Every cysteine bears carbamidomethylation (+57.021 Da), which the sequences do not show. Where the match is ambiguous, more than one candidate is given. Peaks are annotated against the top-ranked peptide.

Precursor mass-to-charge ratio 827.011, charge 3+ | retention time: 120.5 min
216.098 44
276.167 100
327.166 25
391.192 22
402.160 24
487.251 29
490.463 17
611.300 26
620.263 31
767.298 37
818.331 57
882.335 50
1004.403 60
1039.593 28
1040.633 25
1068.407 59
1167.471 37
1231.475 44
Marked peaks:
276.167 → y2
391.192 → y3
620.263 → y5
767.298 → y6
882.335 → y7
1068.407 → y8
1231.475 → y9
216.098 → b2
402.160 → b4
818.331 → y7-CH4SO
1004.403 → y8-CH4SO
1167.471 → y9-CH4SO
611.300 → b6-NH3
Peptide call: NTEGLLMTDSWYWDM(ox)NDDTR (90%)
Modified residues: oxidation on M15 | Calculated monoisotopic mass: 2478.0104 Da | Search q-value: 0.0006 | Protein match: ABC-type transporter, periplasmic component (Rmet_3518, Q1LHI6) | Species: Cupriavidus metallidurans | Measured neutral mass: 2478.011 Da | Order taken from the database: N1-T2, E3-G4, L5-W11, N16-D17, T19-R20

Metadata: The sample was taken from Cupriavidus metallidurans CH34. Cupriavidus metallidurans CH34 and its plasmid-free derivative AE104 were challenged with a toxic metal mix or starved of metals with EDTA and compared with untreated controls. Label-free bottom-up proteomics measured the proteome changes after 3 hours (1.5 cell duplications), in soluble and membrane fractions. Experimental condition: medium: Tris-buffered mineral salt medium with sodium gluconate. Protease for the digest: trypsin. MS instrument: Orbitrap Exploris 480 | fragmentation: HCD.